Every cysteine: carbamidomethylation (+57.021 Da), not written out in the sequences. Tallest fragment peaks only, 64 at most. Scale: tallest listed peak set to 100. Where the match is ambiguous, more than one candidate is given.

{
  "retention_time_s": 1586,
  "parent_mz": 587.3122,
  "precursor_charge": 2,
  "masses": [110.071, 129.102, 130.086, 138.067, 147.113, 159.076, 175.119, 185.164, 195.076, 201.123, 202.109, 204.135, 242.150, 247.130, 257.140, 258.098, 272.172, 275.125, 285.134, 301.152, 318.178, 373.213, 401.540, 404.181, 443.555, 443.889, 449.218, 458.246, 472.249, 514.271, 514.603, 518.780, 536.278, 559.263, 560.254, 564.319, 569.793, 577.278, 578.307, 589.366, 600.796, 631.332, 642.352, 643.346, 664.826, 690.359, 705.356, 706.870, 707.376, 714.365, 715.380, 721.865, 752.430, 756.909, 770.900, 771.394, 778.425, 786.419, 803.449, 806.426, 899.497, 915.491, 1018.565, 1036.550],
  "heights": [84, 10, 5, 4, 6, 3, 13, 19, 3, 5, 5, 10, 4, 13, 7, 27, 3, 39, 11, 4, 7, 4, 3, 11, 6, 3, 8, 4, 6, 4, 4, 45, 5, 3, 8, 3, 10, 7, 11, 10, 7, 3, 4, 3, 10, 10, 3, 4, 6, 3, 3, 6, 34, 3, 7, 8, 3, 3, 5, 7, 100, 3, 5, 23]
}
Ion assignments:
899.497 y7
110.071 H immonium
518.780 y8(2+)
275.125 b2
752.430 y6
1036.550 y8
175.119 y1
247.130 a2
578.307 prec-H2O(2+)
404.181 b3-H2O
285.134 HF internal
589.366 y5
257.140 HF-CO internal
Potential peptides:
1. HHFYSTILR - 0.99
Chemical formula: C55H80N16O13
Share of listed intensity explained: 58%
Cleavages seen: 5 of 8
Protein match: Inactive dipeptidyl peptidase 10 (Dpp10, Q6NXK7)
Location: 768-776
Residues the ladder does not order: S5-L8

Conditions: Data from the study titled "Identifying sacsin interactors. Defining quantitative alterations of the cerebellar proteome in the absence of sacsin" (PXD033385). Organisms in this study: Homo sapiens and Mus musculus. Recorded for this sample: strain: C57BL/6; material: cerebellum; genotype: wild type; extract: whole tissue lysate (8 M urea); method: Orbitrap Exploris 480. Digestion: trypsin. Acquired with HCD fragmentation.